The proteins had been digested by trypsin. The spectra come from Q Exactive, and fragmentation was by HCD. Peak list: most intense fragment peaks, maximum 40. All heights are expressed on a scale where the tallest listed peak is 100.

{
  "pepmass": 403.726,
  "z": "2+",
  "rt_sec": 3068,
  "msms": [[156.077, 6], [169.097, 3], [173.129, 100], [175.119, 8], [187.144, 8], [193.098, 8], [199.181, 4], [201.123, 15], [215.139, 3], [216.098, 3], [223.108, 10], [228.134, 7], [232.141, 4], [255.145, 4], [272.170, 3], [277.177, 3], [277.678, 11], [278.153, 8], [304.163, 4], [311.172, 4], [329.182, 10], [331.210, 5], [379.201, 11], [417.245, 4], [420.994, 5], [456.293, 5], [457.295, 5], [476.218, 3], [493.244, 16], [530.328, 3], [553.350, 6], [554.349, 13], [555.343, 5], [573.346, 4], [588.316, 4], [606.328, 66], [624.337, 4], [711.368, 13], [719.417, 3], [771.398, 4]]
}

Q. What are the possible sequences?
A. SLLNTMK [99%]

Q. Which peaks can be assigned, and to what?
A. 173.13 is a2 | 201.12 is b2 | 216.10 is int NT | 228.13 is int LN | 278.15 is y2 | 311.17 is int LNT-H2O | 329.18 is int LNT | 379.20 is y3 | 476.22 is y4-NH3 | 493.24 is y4 | 588.32 is y5-H2O | 606.33 is y5 | 719.42 is y6

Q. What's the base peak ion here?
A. The peak at m/z 173.129 is the ion a2, which here means the first 2 residues (SL), charge 1+, minus CO.

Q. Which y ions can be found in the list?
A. y2, y3, y4, y5 and y6.

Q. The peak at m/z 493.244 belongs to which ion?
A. m/z 493.244, ion y4, the last 4 residues (NTMK), charge 1+.